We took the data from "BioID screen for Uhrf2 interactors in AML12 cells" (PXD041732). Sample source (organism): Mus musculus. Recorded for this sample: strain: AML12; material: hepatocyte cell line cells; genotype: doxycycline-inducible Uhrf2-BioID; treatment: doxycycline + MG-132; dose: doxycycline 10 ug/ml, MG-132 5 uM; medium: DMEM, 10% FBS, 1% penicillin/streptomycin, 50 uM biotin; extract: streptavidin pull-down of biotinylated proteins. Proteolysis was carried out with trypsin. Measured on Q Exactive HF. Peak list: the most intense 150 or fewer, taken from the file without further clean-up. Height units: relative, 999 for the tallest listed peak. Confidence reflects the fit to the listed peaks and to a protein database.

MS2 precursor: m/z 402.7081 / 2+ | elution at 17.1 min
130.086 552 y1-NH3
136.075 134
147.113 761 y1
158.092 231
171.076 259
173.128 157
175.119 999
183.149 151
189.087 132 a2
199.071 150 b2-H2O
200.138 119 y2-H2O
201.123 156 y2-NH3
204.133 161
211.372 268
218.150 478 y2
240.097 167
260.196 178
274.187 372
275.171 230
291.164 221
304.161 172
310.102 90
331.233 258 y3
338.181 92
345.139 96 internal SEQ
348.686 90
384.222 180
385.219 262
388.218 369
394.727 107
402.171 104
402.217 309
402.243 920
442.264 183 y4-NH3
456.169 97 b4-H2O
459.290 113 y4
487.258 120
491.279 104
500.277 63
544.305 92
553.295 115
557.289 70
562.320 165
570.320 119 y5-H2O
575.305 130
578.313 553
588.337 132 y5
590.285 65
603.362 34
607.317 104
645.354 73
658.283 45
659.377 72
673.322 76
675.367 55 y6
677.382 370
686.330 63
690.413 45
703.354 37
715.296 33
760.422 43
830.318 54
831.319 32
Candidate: ESEQLAK [0.99]
PTMs: none
Monoisotopic mass: 803.4025 Da
Precursor error: -1.1 ppm
Explained intensity: 28%
Cleavages seen: 6 of 6
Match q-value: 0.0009
Source protein: Nuclear pore complex protein Nup153 (Nup153, E9Q3G8)
Protein positions: 1150-1156
Species: Mus musculus